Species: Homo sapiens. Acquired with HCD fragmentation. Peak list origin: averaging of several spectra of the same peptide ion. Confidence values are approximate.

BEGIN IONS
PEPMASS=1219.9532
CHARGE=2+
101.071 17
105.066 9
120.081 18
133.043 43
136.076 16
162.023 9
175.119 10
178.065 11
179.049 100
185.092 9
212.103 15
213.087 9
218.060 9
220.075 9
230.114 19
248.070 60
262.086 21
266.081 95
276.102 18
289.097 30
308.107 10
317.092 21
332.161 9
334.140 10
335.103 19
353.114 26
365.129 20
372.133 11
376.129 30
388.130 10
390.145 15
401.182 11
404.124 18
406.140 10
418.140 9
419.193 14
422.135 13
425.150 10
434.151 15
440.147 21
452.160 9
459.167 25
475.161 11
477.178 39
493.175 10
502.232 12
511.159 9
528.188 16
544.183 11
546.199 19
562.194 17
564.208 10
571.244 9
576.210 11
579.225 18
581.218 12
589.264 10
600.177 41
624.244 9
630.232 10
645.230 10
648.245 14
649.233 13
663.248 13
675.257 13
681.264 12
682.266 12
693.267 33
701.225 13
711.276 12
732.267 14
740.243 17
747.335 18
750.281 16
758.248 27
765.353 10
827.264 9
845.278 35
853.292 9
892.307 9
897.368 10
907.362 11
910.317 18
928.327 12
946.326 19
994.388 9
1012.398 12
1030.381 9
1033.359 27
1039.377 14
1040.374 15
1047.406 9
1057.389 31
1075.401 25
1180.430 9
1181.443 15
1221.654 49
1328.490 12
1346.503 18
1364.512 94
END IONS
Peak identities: 179.049 -> y1 +C[+57.0215], 266.081 -> y2 +S, 353.114 -> y3 +S, 440.147 -> y4 +S, 600.177 -> y5 +C[+57.0215], 701.225 -> y6 +T, 758.248 -> y7 +G, 845.278 -> y8 +S, 946.326 -> y9 +T, 1033.359 -> y10 +S, 1180.430 -> y11 +F, 1364.512 -> y13 +PS, 248.070 -> b2 +SC[+57.0215], 376.129 -> b3 +Q, 477.178 -> b4 +T, 564.208 -> b5 +S, 711.276 -> b6 +F, 928.327 -> b8 +C[+57.0215]G, 1075.401 -> b9 +F, 335.103 -> y3-H2O, 422.135 -> y4-H2O, 827.264 -> y8-H2O, 1346.503 -> y13-H2O, 459.167 -> b4-H2O, 546.199 -> b5-H2O, 693.267 -> b6-H2O, 853.292 -> b7-H2O, 910.317 -> b8-H2O, 1057.389 -> b9-H2O, 220.075 -> a2, 1047.406 -> a9, 185.092 -> PS internal, 212.103 -> QT-H2O internal, 218.060 -> C[+57.0215]G internal, 230.114 -> QT internal, 262.086 -> TC[+57.0215] internal, 289.097 -> C[+57.0215]Q internal, 308.107 -> FC[+57.0215] internal, 332.161 -> FPS internal, 365.129 -> FC[+57.0215]G internal, 372.133 -> C[+57.0215]QT-H2O internal, 390.145 -> C[+57.0215]QT internal, 406.140 -> SGTC[+57.0215] internal, 419.193 -> PSFS internal, 452.160 -> SFC[+57.0215]G internal, 101.071 -> imm Q, 120.081 -> imm F, 133.043 -> imm C(cam)
Rank 1: SC[+57.0215]QTSFC[+57.0215]GFPSFSTSGTC[+57.0215]SSSC[+57.0215]
ID confidence: secure, 99%
Elemental formula: C97H143N27O39S4
Calculated mass: 2437.8919 Da
From protein: Keratin-associated protein 1-5 (KRTAP1-5, Q9BYS1)
Protein's organism: Homo sapiens
Order not shown by the fragments: S1-C2, C7-G8, P10-S11